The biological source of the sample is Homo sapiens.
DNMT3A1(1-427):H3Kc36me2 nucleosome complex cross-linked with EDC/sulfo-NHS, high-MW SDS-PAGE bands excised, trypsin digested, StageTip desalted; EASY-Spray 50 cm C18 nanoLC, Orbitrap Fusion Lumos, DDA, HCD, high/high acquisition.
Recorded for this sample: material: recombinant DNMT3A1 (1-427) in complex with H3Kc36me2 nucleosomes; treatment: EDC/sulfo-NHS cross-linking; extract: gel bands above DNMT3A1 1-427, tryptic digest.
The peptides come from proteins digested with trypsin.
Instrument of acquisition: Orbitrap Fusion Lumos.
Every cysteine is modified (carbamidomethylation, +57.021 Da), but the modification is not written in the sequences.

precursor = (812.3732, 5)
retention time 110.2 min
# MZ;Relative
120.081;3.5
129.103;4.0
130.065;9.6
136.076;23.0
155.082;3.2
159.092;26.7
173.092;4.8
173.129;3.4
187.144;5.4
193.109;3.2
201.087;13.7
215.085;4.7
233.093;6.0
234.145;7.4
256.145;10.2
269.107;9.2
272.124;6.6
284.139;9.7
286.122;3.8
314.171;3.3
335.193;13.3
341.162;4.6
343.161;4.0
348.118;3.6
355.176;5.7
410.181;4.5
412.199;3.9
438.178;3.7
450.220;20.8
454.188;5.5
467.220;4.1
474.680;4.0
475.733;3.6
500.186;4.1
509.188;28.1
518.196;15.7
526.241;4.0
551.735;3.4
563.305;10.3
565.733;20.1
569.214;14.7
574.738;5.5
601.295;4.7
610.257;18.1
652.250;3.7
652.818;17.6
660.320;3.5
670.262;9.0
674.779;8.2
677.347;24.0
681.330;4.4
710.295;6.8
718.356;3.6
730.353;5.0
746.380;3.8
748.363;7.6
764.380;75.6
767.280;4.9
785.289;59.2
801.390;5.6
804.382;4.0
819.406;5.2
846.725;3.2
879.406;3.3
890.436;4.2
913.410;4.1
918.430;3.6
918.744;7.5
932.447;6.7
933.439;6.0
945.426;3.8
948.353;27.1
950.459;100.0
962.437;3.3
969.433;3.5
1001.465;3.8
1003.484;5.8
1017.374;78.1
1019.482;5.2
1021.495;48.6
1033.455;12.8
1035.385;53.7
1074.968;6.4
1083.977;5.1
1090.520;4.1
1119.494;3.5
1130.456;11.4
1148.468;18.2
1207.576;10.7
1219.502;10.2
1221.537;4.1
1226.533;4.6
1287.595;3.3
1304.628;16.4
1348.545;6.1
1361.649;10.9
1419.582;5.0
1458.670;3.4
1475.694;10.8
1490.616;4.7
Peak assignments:
y(2)	234.15
y(3)	335.19
y(4)	450.22
y(5)	563.31
y(6)	677.35
y(7)	764.38
y(8)	950.46
y(8)²⁺	475.73
y(9)	1021.50
y(10)	1207.58
y(11)	1304.63
y(11)²⁺	652.82
y(12)	1361.65
y(12)²⁺	681.33
y(13)	1475.69
b(2)	269.11
b(4)	454.19
b(5)	569.21
b(6)	670.26
b(7)	785.29
b(8)	948.35
b(8)²⁺	474.68
b(9)	1035.39
b(9)²⁺	518.20
b(10)	1148.47
b(10)²⁺	574.74
b(11)	1219.50
b(11)²⁺	610.26
b(12)	1348.55
b(12)²⁺	674.78
b(13)	1419.58
b(13)²⁺	710.30
b(14)	1490.62
b(19)²⁺	1033.46
b(20)²⁺	1083.98
b(21)²⁺	1119.49
b(26)³⁺	918.74
y(1)-H2O	129.10
y(6)-NH3	660.32
y(8)-H2O	932.45
y(8)-NH3	933.44
y(8)-NH3²⁺	467.22
y(9)-H2O	1003.48
y(11)-NH3	1287.60
y(13)-NH3	1458.67
b(6)-H2O	652.25
b(7)-H2O	767.28
b(9)-H2O	1017.37
b(9)-H2O²⁺	509.19
b(10)-H2O	1130.46
b(10)-H2O²⁺	565.73
b(20)-H2O²⁺	1074.97
b(23)-H2O²⁺	1226.53
internal GP	155.08
internal TA	173.09
internal AE	201.09
internal PW-CO	256.15
internal AEA	272.12
internal PW	284.14
internal IAE	314.17
internal GPW	341.16
internal NID	343.16
internal PWA	355.18
internal GPWA	412.20
immonium F	120.08
immonium Y	136.08
Match: HMNADTDYSIAEAAFNKGETAMTINGPWAWSNIDTSK 99%
PTMs: none; Formula: C176H261N47O60S2; Monoisotopic mass: 4056.8258 Da; Mass error: +0.9 ppm; Matched intensity: 85%; Cleavages seen: 27 of 36; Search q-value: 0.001; From protein: Maltose/maltodextrin-binding periplasmic protein (malE, P0AEX9); Order not fixed by the main ion series: H1-M2, N3-A4, F15-E19, M22-I24, S36-K37